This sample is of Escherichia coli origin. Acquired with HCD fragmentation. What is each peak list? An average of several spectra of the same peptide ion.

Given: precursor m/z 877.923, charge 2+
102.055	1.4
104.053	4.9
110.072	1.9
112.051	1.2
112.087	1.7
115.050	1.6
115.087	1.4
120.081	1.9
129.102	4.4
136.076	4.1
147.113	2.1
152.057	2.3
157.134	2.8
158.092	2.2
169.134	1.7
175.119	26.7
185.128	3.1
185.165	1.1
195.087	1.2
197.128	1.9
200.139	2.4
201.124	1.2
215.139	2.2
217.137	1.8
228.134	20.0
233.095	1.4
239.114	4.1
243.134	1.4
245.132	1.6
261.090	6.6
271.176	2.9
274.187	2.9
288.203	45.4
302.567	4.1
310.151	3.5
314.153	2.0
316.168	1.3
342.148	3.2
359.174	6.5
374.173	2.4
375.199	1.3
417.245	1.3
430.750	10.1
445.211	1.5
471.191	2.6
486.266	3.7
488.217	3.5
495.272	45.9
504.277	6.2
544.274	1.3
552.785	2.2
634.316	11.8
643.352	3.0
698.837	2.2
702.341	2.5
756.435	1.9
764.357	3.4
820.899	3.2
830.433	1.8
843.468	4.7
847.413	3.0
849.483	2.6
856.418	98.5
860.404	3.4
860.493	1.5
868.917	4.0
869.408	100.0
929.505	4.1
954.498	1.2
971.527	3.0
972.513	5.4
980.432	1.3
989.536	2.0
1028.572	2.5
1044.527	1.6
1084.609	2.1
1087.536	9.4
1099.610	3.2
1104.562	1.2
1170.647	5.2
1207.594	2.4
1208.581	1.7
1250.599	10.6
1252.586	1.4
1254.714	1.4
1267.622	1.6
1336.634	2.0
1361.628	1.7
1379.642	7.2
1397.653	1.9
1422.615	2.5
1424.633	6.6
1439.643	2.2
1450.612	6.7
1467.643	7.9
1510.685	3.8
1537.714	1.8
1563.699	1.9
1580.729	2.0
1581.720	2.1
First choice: [Carbamyl]-ALMEYDESLRSELR 0.99
Theoretical neutral mass: 1753.8305 Da
Share of listed intensity explained: 66%
Bond coverage: 11 of 13
Protein: Small ribosomal subunit protein uS9 (rpsI, P0A7X3)
Fragment assignments: immonium E = 102.055, immonium M = 104.053, immonium R-NH3 = 112.087, b1 = 115.050, immonium Y = 136.076, y1-NH3 = 158.092, y1 = 175.119, a2 = 200.139, internal SL = 201.124, internal EL-CO = 215.139, internal LM-CO = 217.137, b2 = 228.134, internal ME-CO = 233.095, internal EL = 243.134, internal LM = 245.132, internal ME = 261.090, y2-NH3 = 271.176, y2 = 288.203, b3 = 359.174, internal LME = 374.173, y3 = 417.245, y7(2+) = 430.750, y4-H2O = 486.266, b4 = 488.217, y8(2+) = 495.272, y4 = 504.277, y9-NH3(2+) = 544.274, y9(2+) = 552.785, y10(2+) = 634.316, y5-NH3 = 643.352, y11(2+) = 698.837, y6-NH3 = 756.435, y12(2+) = 764.357, y13(2+) = 820.899, y7-NH3 = 843.468, y7 = 860.493, p-H2O(2+) = 868.917, p-NH3(2+) = 869.408, y8-H2O = 971.527, y8-NH3 = 972.513, y8 = 989.536, y9-NH3 = 1087.536, y9 = 1104.562, y10-NH3 = 1250.599, y10 = 1267.622, y11-NH3 = 1379.642, a12 = 1439.643, b12-NH3 = 1450.612, b12 = 1467.643, y12-NH3 = 1510.685, b13-NH3 = 1563.699, b13 = 1580.729, b13+i = 1581.720